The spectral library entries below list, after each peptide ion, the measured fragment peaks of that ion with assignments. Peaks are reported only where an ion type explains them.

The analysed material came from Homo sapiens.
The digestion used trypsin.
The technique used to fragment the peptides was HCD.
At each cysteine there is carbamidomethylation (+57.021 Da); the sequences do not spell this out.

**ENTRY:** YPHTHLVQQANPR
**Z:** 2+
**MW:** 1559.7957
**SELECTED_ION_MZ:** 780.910
110.071,336 <imm H>
239.114,290 <int(HT)>
272.172,146 <y2>
380.169,185 <b3-H2O>
398.184,210 <b3>
531.795,133 <y9 2+>
641.842,782 <y11-H2O 2+>
650.846,1000 <y11 2+>
699.381,267 <y12 2+>
713.372,214 <y6>
771.903,297 <precursor-H2O 2+>
772.403,408 <precursor-H2O 2+ isotope>
812.437,403 <y7>
925.516,371 <y8>
1062.580,572 <y9>
1163.628,455 <y10>
1300.681,139 <y11>
Assignment confidence: 90%

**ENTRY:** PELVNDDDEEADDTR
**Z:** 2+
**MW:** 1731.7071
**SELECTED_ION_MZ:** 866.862
175.120,57 <y1>
199.108,317 <a2>
227.103,1000 <b2>
276.167,746 <y2>
340.187,864 <b3>
391.194,176 <y3>
411.262,200 <a4>
439.256,235 <b4>
506.224,101 <y4>
536.275,48 <b5-NH3>
553.299,48 <b5>
577.258,178 <y5>
668.323,57 <b6>
706.297,172 <y6>
835.348,198 <y7>
857.854,46 <precursor-H2O 2+>
950.369,274 <y8>
1065.404,285 <y9>
1180.426,285 <y10>
1277.458,51 <y11-NH3>
1294.466,856 <y11>
1393.525,331 <y12>
1457.572,39 <b13>
1506.637,228 <y13>
Assignment confidence: 99%

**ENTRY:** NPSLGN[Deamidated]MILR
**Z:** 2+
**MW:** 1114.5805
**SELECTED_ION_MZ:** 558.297
157.096,39 <int(PS-CO)>
167.081,42 <int(PS-H2O)>
175.118,149 <y1>
184.107,79 <a2>
185.092,70 <int(PS)>
195.076,186 <b2-NH3>
212.102,214 <b2>
281.123,196 <b3-H2O>
282.105,120 <b3-NH3>
288.203,145 <y2>
299.134,47 <b3>
394.206,44 <b4-H2O>
401.285,119 <y3>
501.275,256 <y9 2+>
532.327,322 <y4>
549.291,33 <precursor-H2O 2+>
647.352,141 <y5>
704.373,1000 <y6>
817.457,529 <y7>
886.473,57 <y8-H2O>
904.488,419 <y8>
Assignment confidence: 99%

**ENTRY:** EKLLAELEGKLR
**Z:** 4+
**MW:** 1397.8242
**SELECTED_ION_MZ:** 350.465
173.093,263 <int(AE-CO)>
175.120,229 <y1>
186.125,77 <int(GK)>
201.088,305 <int(AE)>
215.140,414 <int(EL-CO)>
225.125,83 <int(EL-H2O)>
237.165,199 <y4 2+>
240.135,339 <b2-H2O>
243.135,154 <int(EL)>
258.146,90 <b2>
288.205,301 <y2>
292.681,368 <y5-H2O 2+>
301.686,93 <y5 2+>
353.220,877 <b3-H2O>
358.229,492 <y6 2+>
371.231,172 <b3>
413.745,801 <y7-H2O 2+>
416.300,81 <y3>
422.750,233 <y7 2+>
458.269,346 <y8 2+>
466.305,359 <b4-H2O>
473.322,1000 <y4>
584.355,101 <y5-H2O>
602.365,856 <y5>
715.450,383 <y6>
Assignment confidence: 99%

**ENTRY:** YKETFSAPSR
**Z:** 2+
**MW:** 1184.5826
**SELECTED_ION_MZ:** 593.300
84.045,109 <imm E-H2O>
84.082,554 <imm K-NH3>
120.081,59 <imm F>
136.076,589 <imm Y>
175.120,106 <y1>
240.135,104 <int(KE-H2O)>
258.145,110 <int(KE)>
275.141,61 <b2-NH3>
292.166,291 <b2>
342.179,94 <y3-NH3>
359.201,126 <y3>
421.209,165 <b3>
430.240,95 <y4>
511.769,341 <y9 2+>
517.275,243 <y5>
664.344,241 <y6>
765.391,550 <y7>
894.434,1000 <y8>
Assignment confidence: 99%